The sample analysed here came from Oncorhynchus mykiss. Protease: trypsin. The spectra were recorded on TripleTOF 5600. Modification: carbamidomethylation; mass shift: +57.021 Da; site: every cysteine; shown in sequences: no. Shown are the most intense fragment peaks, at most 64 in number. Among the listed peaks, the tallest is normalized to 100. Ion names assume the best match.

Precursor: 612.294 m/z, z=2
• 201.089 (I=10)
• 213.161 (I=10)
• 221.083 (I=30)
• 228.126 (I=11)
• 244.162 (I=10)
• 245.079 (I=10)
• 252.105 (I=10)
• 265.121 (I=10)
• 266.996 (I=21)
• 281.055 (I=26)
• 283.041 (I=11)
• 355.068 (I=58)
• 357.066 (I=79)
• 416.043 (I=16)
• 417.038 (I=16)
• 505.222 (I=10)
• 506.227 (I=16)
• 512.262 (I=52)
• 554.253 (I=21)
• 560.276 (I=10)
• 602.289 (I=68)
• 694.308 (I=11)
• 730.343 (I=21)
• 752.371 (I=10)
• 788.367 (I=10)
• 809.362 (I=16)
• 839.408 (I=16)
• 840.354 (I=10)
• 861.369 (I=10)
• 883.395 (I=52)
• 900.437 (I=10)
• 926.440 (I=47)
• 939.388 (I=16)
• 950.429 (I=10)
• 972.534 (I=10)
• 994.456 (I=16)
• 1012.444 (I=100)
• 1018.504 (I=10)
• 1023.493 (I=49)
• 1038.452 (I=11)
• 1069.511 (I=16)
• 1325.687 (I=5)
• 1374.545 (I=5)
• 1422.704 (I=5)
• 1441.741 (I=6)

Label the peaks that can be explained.
201.089	b2
512.262	y9²⁺
554.253	y4
752.371	y6
839.408	y7
926.440	y8
1023.493	y9

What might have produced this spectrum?
AEPSSVVDYEK, probability 0.99

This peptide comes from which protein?
Annexin (A0A8C7T1F0), residues 191 to 201; it is shared, with other genes numbering 1.

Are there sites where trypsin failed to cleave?
It has none.